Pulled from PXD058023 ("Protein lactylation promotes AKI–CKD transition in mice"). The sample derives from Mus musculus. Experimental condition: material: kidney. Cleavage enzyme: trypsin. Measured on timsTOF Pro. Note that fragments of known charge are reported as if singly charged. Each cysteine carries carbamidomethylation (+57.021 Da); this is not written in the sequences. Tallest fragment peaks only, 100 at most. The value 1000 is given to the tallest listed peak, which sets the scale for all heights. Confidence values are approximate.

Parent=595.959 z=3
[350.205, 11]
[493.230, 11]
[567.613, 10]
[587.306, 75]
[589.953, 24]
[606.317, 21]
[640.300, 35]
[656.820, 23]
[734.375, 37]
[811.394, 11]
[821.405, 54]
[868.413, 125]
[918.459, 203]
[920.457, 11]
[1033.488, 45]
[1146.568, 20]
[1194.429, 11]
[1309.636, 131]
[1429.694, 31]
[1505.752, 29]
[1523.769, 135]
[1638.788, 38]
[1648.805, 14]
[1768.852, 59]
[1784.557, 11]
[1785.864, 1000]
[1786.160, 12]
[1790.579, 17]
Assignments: 493.23: int(DK[+86.0368]Y), 587.31: y(4), 589.95: prec-18^3, 606.32: int(DK[+86.0368]YL), 640.30: b(4), 734.38: y(5), 811.39: y(12)-17^2, 821.41: y(6), 868.41: b(6), 918.46: y(7), 1033.49: y(8), 1146.57: y(9), 1309.64: y(10), 1505.75: y(11)-18, 1523.77: y(11), 1638.79: y(12), 1785.86: prec
Plausible peptides:
#1 FDK[+86.0368]YLDPSFFQHR (confidence 0.75)